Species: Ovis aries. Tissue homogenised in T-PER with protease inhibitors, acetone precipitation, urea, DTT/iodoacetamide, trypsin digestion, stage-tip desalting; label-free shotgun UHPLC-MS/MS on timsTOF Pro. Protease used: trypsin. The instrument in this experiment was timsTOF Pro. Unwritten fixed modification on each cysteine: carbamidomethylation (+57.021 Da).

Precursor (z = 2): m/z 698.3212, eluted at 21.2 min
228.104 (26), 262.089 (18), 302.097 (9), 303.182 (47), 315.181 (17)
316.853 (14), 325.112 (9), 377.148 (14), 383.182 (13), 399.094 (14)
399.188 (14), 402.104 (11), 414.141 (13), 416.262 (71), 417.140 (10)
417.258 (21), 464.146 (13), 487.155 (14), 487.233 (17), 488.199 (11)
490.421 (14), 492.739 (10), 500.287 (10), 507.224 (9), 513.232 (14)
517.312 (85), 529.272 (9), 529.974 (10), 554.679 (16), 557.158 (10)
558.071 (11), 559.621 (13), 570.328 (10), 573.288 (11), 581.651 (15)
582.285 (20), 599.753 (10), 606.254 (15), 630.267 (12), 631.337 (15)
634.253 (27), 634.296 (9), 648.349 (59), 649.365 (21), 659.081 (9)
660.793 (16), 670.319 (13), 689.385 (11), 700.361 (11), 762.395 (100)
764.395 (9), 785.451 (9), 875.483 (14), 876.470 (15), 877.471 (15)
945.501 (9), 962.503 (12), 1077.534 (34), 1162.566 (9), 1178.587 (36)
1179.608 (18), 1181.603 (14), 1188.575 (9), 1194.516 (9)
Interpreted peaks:
- y2+ +QR, 303.182
- y3+ +L, 416.262
- y4+ +T, 517.312
- y5+ +M, 648.349
- y6+ +N, 762.395
- y7+ +L, 875.483
- y8+ +S, 962.503
- y9+ +D, 1077.534
- y10+ +T, 1178.587
- b6+, 634.253
- y4-NH3+, 500.287
- y8-NH3+, 945.501
- a6+, 606.254
- int. CT, 262.089
- int. CTDS, 464.146
Putative IDs:
#1 GCTDSLNMTLQR (99%)
Calculated mass: 1394.6282 Da | Precursor mass error: -0.3 ppm | Bond coverage: 9 of 11 | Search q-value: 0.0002 | Stretches of unproven order: G1-C2, Q11-R12